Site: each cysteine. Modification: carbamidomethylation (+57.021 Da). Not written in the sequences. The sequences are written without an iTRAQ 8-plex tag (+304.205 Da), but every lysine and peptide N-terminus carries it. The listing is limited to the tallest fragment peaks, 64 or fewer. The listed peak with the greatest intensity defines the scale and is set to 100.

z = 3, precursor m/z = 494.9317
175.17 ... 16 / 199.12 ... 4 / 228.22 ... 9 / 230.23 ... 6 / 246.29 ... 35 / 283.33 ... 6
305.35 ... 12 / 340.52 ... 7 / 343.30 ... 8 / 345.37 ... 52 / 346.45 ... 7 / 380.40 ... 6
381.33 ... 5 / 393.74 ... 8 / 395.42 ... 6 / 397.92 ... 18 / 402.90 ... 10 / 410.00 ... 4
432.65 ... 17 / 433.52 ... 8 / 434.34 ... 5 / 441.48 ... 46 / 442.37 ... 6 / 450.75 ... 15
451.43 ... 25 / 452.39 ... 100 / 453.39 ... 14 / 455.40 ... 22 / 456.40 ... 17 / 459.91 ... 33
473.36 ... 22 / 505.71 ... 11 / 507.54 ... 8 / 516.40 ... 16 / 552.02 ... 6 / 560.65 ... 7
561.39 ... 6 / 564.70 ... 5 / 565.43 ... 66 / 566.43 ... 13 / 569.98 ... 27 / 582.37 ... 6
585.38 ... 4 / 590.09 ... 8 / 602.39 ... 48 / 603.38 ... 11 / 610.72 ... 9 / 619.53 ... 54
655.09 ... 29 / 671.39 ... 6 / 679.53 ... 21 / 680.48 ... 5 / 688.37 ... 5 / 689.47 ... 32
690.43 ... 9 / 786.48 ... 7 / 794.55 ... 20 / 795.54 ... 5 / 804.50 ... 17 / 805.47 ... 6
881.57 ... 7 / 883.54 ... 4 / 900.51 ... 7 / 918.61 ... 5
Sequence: FLNDSEQVAR
Confidence in the match: 0.99
Alternatives: -
Modified residues: only the fixed ones | Molecular formula: C57[13C]7H103N18[15N]O21 | Theoretical neutral mass: 1481.7781 Da | Explained intensity: 76% | Observed mass: 1481.773 Da | Order taken from the database: none
Fragment annotation: y1 = 175.17 | y2-H2O = 228.22 | y2 = 246.29 | y3 = 345.37 | b4(2+) = 397.92 | y7(2+) = 402.90 | b5(2+) = 441.48 | b1 = 452.39 | b1 M+1 = 453.39 | y4-H2O = 455.40 | y8(2+) = 459.91 | y4 = 473.36 | y9(2+) = 516.40 | b2 = 565.43 | b2 M+1 = 566.43 | b7(2+) = 569.98 | y5-NH3 = 585.38 | y5 = 602.39 | y5 M+1 = 603.38 | b8(2+) = 619.53 | b9(2+) = 655.09 | b3 = 679.53 | b3 M+1 = 680.48 | y6 = 689.47 | y6 M+1 = 690.43 | y7-H2O = 786.48 | b4 = 794.55 | b4 M+1 = 795.54 | y7 = 804.50 | y7 M+1 = 805.47 | b5 = 881.57 | y8-H2O = 900.51 | y8 = 918.61

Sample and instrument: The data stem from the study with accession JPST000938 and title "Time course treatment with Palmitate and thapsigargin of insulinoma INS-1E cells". Material from Rattus rattus was analysed. Recorded for this sample: material: INS-1E insulinoma cells; strain: INS-1E. The digestion used trypsin. MS instrument: LTQ Orbitrap Velos | fragmentation: CID. MS2 resolution: low (0.5 m/z tolerance).